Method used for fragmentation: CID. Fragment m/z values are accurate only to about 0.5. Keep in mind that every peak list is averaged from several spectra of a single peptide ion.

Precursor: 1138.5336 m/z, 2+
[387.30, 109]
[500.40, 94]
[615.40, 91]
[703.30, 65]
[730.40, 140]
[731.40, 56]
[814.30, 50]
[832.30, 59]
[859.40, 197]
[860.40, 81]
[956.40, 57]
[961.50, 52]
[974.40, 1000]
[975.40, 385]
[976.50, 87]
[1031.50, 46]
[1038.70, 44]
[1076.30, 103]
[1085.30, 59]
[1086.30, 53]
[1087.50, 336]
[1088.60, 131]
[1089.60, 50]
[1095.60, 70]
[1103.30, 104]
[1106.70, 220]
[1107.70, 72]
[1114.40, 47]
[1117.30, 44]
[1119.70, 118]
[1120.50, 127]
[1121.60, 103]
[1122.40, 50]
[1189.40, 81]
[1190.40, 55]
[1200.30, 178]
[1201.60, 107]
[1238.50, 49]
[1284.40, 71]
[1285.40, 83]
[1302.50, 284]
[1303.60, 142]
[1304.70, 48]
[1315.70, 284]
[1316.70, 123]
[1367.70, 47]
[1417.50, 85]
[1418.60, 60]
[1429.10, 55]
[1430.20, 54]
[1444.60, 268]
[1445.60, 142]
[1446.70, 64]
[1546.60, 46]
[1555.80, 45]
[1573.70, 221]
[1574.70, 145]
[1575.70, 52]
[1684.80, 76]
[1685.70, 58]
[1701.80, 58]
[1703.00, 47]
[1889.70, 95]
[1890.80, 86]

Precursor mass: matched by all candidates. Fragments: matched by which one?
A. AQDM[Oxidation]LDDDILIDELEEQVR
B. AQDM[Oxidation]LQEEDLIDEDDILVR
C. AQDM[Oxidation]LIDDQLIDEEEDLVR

Candidate B.

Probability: 0.99
Labelled peaks:
y3	387.30
y4	500.40
y5	615.40
b6	703.30
y6	730.40
y6 isotope	731.40
b7-H2O	814.30
b7	832.30
y7	859.40
y7 isotope	860.40
y8-H2O	956.40
b8	961.50
y8	974.40
y8 isotope	975.40
b9	1076.30
y9	1087.50
y9 isotope	1088.60
y18++	1103.30
b10	1189.40
b10 isotope	1190.40
b11-H2O	1284.40
b11	1302.50
b11 isotope	1303.60
y11	1315.70
y11 isotope	1316.70
b12	1417.50
b12 isotope	1418.60
y12	1444.60
y12 isotope	1445.60
b13	1546.60
y13-H2O	1555.80
y13	1573.70
y13 isotope	1574.70
y14-NH3	1684.80
y14-NH3 isotope	1685.70
y14	1701.80
y14 isotope	1703.00
b16	1889.70
b16 isotope	1890.80